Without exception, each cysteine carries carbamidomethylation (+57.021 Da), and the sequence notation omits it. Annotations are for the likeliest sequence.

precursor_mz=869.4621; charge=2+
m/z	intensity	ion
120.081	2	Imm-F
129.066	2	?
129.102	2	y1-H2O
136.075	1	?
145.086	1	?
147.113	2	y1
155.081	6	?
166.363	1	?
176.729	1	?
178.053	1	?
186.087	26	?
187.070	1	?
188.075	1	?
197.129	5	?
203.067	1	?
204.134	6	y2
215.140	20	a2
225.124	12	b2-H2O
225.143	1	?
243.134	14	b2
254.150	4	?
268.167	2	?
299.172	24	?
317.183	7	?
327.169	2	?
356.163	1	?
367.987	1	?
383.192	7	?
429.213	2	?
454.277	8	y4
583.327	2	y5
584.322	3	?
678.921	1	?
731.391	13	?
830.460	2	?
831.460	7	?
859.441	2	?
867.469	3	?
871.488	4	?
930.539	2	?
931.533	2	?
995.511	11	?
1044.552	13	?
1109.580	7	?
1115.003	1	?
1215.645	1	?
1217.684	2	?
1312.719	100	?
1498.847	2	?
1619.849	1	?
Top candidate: ELGQPGIDVVFEHIGK
How sure: 90%
Molecular formula: C79H124N20O24 | Monoisotopic mass: 1736.9097 Da | Precursor error: -0.1 ppm | Cleavages seen: 5 of 15 | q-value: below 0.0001 | Species: Nitrososphaera viennensis | Neutral mass: 1736.910 Da | Order taken from the database: E1-L2, G3-F11, H13-I14

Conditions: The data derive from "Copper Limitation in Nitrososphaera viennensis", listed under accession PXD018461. Sample: Nitrososphaera viennensis EN76. Experimental condition: strain: EN76; material: cells; treatment: copper limitation (TETA chelator); time: 13 days; extract: TRIzol protein extract. The proteins had been digested by trypsin. Instrument = Q Exactive Plus. Note that fragments of known charge are reported as if singly charged.